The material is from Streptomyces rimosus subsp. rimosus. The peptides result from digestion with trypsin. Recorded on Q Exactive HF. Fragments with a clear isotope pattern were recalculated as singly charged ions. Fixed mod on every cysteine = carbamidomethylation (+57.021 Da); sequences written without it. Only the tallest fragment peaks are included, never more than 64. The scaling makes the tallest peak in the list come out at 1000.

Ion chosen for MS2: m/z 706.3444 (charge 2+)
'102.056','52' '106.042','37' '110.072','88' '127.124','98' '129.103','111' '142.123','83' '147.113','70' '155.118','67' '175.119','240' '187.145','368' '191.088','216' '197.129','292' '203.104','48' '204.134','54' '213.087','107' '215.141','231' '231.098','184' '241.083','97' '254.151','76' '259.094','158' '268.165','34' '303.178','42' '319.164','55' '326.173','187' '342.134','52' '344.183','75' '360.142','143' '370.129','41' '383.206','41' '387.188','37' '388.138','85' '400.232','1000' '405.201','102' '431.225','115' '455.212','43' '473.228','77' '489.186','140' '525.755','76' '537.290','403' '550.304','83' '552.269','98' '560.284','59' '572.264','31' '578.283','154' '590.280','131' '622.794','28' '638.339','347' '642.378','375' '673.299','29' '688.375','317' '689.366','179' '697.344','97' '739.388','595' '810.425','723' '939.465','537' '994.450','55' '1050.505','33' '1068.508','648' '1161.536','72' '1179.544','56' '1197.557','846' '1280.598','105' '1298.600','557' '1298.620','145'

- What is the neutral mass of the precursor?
  Subtract 1.00728 from the m/z and multiply the result by 2: 1410.674 Da.

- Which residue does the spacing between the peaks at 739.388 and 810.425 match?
  A residue mass of 71.037, that of alanine (A), matches the observed gap of 71.037.

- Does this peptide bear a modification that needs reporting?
  No reportable modification.

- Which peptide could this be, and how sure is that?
  ITEEEATTHPQR, 99%

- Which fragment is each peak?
  102.06: E immonium; 110.07: H immonium; 175.12: y1; 187.15: a2; 197.13: b2-H2O; 203.10: int TT; 213.09: int TE-H2O; 215.14: b2; 231.10: int TE; 241.08: int EE-H2O; 259.09: int EE; 303.18: y2; 326.17: b3-H2O; 344.18: b3; 360.14: int TEE; 383.21: y3-NH3; 388.14: int EEE; 400.23: y3; 455.21: b4-H2O; 473.23: b4; 489.19: int TEEE; 525.76: y9-H2O 2+; 537.29: y4; 590.28: y10-H2O 2+; 638.34: y5; 673.30: b6; 697.34: precursor-H2O 2+; 739.39: y6; 810.43: y7; 939.47: y8; 994.45: b9-H2O; 1050.51: y9-H2O; 1068.51: y9; 1179.54: y10-H2O; 1197.56: y10; 1280.60: y11-H2O; 1298.60: y11

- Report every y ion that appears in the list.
  y1, y2, y3, y4, y5, y6, y7, y8, y9, y10 and y11.

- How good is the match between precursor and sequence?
  Theory gives m/z 706.3442; the error is then +0.2 ppm.

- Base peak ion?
  m/z 400.232: y3, the last 3 residues (PQR), charge 1+.

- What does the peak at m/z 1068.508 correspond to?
  m/z 1068.508 corresponds to y9, i.e. the last 9 residues (EEATTHPQR), charge 1+.